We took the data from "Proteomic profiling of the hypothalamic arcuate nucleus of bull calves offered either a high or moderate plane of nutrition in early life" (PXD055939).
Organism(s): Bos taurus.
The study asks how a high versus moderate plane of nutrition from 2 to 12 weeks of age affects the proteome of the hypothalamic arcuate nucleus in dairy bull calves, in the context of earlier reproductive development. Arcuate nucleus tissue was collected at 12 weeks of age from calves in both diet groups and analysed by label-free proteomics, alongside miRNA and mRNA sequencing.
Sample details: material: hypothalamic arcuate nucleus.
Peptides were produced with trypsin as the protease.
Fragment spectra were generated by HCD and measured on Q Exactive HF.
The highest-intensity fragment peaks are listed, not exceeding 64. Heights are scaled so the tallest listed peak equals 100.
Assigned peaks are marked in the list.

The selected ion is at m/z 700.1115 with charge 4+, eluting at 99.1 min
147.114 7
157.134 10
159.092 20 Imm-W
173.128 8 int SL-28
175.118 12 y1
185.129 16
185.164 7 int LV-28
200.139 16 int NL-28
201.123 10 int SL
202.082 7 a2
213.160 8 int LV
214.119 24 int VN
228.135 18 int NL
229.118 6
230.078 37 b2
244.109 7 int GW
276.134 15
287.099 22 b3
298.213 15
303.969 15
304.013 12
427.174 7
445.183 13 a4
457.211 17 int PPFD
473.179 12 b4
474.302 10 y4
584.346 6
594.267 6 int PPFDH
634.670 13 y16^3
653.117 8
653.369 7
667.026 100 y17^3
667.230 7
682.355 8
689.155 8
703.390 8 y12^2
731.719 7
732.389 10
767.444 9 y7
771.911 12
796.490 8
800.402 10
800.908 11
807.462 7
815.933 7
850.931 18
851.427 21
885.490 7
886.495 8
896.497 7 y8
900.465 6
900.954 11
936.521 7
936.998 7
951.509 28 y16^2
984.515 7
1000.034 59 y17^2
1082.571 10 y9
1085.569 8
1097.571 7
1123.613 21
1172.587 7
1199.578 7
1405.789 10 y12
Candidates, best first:
* NDGWVNLPPFDHPLIWEGHVSLVR: 90%
Modifications: none
Elemental formula: C131H189N35O34
Monoisotopic mass: 2796.4136 Da
Error: +1.2 ppm
Backbone bonds with an ion: 11 of 23
Precursor neutral mass: 2796.417 Da
Residues the ladder does not order: N1-D2, V5-L7, P9-H12, P13-I15, G18-V20, S21-V23